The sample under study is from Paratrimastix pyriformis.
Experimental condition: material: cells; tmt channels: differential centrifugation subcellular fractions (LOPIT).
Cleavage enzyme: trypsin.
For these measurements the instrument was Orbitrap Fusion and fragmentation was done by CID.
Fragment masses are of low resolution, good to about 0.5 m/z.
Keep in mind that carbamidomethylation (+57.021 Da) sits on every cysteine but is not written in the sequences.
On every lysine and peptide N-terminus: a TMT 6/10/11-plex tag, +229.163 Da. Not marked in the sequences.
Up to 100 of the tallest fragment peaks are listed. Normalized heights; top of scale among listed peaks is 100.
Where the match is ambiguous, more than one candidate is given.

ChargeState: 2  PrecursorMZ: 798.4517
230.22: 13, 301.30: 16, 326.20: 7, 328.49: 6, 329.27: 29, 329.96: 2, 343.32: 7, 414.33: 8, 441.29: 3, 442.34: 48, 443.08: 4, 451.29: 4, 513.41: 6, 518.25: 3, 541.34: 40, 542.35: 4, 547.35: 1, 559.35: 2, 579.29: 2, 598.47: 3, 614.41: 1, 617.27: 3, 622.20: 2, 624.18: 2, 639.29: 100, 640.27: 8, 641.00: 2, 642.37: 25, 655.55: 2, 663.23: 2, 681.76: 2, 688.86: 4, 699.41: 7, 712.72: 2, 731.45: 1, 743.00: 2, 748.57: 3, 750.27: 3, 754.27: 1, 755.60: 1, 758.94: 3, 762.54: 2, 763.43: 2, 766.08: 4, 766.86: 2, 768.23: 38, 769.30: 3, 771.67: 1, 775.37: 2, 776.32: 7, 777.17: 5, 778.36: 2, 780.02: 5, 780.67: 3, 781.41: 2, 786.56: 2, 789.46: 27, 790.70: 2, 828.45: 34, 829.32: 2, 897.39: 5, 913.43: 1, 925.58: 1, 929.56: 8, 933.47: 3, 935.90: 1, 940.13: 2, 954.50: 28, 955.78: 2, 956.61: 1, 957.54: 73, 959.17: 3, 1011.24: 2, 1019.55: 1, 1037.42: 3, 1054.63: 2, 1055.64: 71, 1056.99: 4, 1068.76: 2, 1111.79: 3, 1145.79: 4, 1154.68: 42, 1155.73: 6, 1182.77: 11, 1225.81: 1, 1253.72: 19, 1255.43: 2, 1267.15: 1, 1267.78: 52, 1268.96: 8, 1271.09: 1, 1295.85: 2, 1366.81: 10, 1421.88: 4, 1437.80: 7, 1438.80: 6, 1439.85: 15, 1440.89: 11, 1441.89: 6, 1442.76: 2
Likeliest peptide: VLVTGEEPGAAPAR
How sure: 0.99
Other contenders: none found
Modified residues: only the fixed ones
Elemental formula: C67[13C]4H119N18[15N]O22
Theoretical neutral mass: 1594.8882 Da
Error: +0.4 ppm
Cleavages seen: 11 of 13
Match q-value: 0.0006
Protein: Importin subunit alpha-1a (PAPYR_1830, A0ABQ8UVE2)
Residues: 111-124
Organism: Paratrimastix pyriformis
Observed mass: 1594.889 Da
Order taken from the database: P8-G9, P12-A13
Identified fragments: 301.30 a1, 326.20 y3-17, 329.27 b1, 343.32 y3, 442.34 b2, 513.41 a3, 541.34 b3, 639.29 y7, 640.27 y7 isotope, 642.37 b4, 699.41 b5, 750.27 y8-18, 768.23 y8, 769.30 y8 isotope, 789.46 p-18^2, 828.45 b6, 829.32 b6 isotope, 897.39 y9, 929.56 a7, 954.50 y10, 957.54 b7, 1055.64 y11, 1111.79 b9, 1154.68 y12, 1155.73 y12 isotope, 1182.77 b10, 1253.72 b11, 1267.78 y13, 1268.96 y13 isotope, 1421.88 b13